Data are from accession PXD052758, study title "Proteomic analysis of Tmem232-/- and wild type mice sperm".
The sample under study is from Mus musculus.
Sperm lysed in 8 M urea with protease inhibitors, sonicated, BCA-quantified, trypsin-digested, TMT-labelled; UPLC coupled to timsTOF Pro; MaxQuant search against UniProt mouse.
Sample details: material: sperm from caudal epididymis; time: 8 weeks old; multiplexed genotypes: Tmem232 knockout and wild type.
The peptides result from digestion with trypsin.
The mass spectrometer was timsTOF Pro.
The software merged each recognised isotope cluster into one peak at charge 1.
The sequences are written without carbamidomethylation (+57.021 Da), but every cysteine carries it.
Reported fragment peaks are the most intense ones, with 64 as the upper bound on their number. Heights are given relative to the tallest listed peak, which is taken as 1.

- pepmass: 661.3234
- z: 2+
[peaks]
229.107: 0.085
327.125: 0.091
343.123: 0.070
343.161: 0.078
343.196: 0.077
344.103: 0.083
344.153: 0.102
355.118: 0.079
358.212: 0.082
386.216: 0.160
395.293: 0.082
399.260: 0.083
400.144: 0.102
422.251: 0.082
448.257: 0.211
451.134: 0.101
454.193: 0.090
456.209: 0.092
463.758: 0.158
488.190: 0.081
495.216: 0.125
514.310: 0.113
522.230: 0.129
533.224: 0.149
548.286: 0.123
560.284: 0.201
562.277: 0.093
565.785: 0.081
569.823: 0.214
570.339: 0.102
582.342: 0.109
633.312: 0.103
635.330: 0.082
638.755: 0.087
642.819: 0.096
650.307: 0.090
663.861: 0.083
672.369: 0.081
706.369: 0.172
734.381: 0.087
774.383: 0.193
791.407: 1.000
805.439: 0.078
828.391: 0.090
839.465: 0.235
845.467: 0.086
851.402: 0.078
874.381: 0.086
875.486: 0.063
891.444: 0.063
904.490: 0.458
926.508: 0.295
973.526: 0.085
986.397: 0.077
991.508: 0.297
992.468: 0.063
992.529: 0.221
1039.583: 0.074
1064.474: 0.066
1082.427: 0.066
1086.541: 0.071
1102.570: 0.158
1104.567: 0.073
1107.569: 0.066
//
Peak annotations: y4 at 448.257, y7 +SQQ at 791.407, y8 +L at 904.490, y9 +S at 991.508, y10^2 +Q at 560.284, b8 at 874.381, y7-NH3 at 774.383, y9-H2O at 973.526, y10-NH3 at 1102.570, b4-H2O at 400.144, SQQ internal at 344.153
Shortlist: {"SDQSLSQQMGLK": 0.90}
Modified residues: none
Theoretical neutral mass: 1320.6344 Da
Mass error: -1.6 ppm
Protein match: Izumo sperm-egg fusion protein 1 (Izumo1, Q9D9J7)
Measured neutral mass: 1320.632 Da
Order not fixed by the main ion series: S1-D2, S6-Q8, M9-K12